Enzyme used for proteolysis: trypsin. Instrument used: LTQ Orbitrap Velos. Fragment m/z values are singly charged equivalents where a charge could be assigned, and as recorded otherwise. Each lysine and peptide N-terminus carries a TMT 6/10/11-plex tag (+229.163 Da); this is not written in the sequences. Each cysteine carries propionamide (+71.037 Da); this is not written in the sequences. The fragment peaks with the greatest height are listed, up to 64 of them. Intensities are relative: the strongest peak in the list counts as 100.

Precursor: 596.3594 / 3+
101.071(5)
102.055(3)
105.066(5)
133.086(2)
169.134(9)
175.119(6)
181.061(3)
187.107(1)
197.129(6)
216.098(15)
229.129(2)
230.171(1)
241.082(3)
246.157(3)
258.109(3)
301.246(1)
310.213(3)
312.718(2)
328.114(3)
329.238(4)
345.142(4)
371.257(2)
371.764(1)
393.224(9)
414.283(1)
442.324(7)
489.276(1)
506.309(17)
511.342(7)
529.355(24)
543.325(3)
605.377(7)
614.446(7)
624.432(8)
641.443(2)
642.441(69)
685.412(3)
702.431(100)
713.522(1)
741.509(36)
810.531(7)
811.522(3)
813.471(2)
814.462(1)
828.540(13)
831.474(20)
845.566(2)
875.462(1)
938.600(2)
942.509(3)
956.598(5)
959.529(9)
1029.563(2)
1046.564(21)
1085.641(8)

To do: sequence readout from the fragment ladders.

The precursor ion at m/z 596.3594 carries charge 3+, so its neutral mass is 1786.056 Da.

Beginning at water plus a proton (19.018), read the y ions from the C-terminus:
y1 175.119: +156.101 = R
y2 246.157: +71.038 = A
y3 393.224: +147.067 = F
y4 506.309: +113.085 = L/I
y5 605.377: +99.068 = V
y6 702.431: +97.054 = P
y7 831.474: +129.043 = E
y8 959.529: +128.055 = Q
y9 1046.564: +87.035 = S
Final y -> MH+: 740.50 = a gap of unknown composition

We read the b series from the N-terminus, starting from a proton (1.007):
b1 329.238: +328.231 = V with the terminal +229.16
b2 442.324: +113.086 = L/I
b3 529.355: +87.031 = S
b4 642.441: +113.086 = L/I
b5 741.509: +99.068 = V
b6 828.540: +87.031 = S
b7 956.598: +128.058 = Q
b8 1085.641: +129.043 = E

VISLVSQEPVLFAR matches; calculated mass 1786.056 Da. The ladders do not distinguish L from I.

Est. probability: 99%
Marked peaks: 702.431 y(6); 642.441 b(4); 741.509 b(5); 529.355 b(3); 1046.564 y(9); 831.474 y(7); 506.309 y(4); 216.098 internal SQ; 828.540 b(6); 169.134 internal PV-28; 959.529 y(8); 393.224 y(3); 624.432 b(4)-18; 1085.641 b(8); 810.531 b(6)-18; 511.342 b(3)-18; 442.324 b(2); 605.377 y(5); 614.446 a(4); 197.129 internal PV; 175.119 y(1); 101.071 imm Q; 956.598 b(7); 329.238 b(1); 345.142 internal SQE; 246.157 y(2); 102.055 imm E; 942.509 y(8)-17; 310.213 internal PVL; 258.109 internal QE; 229.129 y(2)-17; 187.107 internal VS; 230.171 tag ion; 301.246 a(1)